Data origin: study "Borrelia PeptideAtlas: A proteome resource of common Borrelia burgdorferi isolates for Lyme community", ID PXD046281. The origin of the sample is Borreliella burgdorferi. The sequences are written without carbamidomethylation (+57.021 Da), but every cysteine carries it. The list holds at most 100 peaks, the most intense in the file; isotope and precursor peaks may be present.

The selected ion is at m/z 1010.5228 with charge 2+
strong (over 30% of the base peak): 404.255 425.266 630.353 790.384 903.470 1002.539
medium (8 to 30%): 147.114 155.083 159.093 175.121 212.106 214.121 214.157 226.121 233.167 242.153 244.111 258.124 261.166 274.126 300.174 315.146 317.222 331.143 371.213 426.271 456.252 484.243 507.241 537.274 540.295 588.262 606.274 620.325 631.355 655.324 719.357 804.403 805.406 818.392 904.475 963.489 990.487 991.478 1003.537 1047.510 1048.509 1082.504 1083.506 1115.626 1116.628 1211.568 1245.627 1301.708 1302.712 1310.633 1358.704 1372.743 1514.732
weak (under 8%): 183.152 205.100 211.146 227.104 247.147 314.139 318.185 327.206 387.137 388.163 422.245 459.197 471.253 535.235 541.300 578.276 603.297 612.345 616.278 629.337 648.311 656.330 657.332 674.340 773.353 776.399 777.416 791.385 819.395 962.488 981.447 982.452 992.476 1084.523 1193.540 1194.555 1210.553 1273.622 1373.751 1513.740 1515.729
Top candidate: IFGSGWAWLVLCPESGLK (secure)
Modifications: only the fixed ones
Molecular formula: C96H142N22O24S
Calculated monoisotopic mass: 2019.0288 Da
Mass error: +1.1 ppm
Share of listed intensity explained: 51%
Bond coverage: 12 of 17
Fragment annotation:
147.114  y1
159.093  imm W
205.100  int(FG)
227.104  int(PE)
233.167  a2
244.111  int(GW)
258.124  int(WA)
261.166  b2
274.126  int(LC)
300.174  b3-H2O
314.139  int(PES)
315.146  int(GWA)
317.222  y3
318.185  b3
331.143  int(SGW)
371.213  int(AWL)
387.137  int(CPE)
388.163  int(GSGW)
404.255  y4
484.243  int(PESGL)
612.345  y6-H2O
630.353  y6
631.355  y6 13C
719.357  b7
773.353  y7-NH3
790.384  y7
791.385  y7 13C
903.470  y8
904.475  y8 13C
1002.539  y9
1003.537  y9 13C
1115.626  y10
1116.628  y10 13C
1301.708  y11
1302.712  y11 13C
1372.743  y12
1373.751  y12 13C